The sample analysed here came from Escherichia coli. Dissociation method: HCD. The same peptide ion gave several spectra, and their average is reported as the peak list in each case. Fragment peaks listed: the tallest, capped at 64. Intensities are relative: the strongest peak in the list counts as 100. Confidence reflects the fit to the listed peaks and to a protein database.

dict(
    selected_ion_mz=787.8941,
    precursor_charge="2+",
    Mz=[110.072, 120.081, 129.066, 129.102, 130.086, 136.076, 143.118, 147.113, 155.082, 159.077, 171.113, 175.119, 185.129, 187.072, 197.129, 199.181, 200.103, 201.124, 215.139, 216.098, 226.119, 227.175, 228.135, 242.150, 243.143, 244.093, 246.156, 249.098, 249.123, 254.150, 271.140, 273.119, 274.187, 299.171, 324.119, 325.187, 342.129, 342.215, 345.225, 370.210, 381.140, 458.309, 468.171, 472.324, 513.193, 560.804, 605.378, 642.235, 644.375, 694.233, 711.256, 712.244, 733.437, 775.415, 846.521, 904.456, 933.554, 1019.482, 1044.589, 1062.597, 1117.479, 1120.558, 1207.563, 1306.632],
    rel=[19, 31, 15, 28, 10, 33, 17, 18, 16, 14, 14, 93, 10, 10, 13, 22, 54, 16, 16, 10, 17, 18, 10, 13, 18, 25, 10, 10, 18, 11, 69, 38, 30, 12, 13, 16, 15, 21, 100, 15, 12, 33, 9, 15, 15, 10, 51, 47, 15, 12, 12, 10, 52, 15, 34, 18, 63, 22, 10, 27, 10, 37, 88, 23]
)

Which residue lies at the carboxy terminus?
That is arginine (R).

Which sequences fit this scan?
1) Q(pyro)ETGNESLQFIAVR, high

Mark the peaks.
120.081 = imm F, 143.118 = int AV-CO, 159.077 = int TG, 171.113 = int AV, 175.119 = y1, 185.129 = int IA, 201.124 = int SL, 216.098 = int NE-CO, 242.150 = int LQ, 244.093 = int NE, 273.119 = int TGN, 274.187 = y2, 324.119 = b3-H2O, 342.129 = b3, 345.225 = y3, 381.140 = b4-H2O, 458.309 = y4, 513.193 = b5, 605.378 = y5, 642.235 = b6, 711.256 = b7-H2O, 712.244 = b7-NH3, 733.437 = y6, 846.521 = y7, 933.554 = y8, 1044.589 = y9-H2O, 1062.597 = y9, 1117.479 = b10